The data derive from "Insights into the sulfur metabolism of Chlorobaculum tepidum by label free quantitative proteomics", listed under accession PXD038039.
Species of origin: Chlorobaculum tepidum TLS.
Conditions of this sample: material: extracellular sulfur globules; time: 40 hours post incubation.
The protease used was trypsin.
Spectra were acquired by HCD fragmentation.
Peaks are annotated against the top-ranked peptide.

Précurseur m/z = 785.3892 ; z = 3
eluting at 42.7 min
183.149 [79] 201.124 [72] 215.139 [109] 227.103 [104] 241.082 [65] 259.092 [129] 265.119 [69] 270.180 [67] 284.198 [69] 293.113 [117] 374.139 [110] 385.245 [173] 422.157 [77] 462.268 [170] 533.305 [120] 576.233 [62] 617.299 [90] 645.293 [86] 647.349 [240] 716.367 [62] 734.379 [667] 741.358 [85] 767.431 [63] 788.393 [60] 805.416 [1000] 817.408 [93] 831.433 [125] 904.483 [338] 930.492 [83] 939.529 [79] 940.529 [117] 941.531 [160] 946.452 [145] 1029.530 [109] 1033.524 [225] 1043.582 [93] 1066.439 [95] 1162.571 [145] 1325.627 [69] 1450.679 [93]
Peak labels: 805.416: y8; 734.379: y7; 904.483: y9; 647.349: y6; 1033.524: y10; 385.245: b4; 462.268: y4; 1162.571: y11; 259.092: int EE; 533.305: y5; 293.113: int YE; 374.139: int PEM[Oxidation]; 215.139: int LT; 1029.530: b10; 227.103: int PE; 1450.679: b13; 645.293: int PEM[Oxidation]TGL; 422.157: int YEE; 201.124: int TV; 265.119: int YE-CO; 284.198: b3; 1325.627: y12; 241.082: int EE-H2O; 716.367: y7-H2O; 788.393: y8-NH3
Match: VALTPEM[Oxidation]TGLYEEVASNASTVR (confidence 0.99)
Modified residues: oxidation on M7; Calculated monoisotopic mass: 2353.1471 Da; Precursor mass error: -0.6 ppm; Backbone bonds with an ion: 11 of 21; Species: Chlorobaculum tepidum; Order taken from the database: V1-L3, P5-L10, S19-R22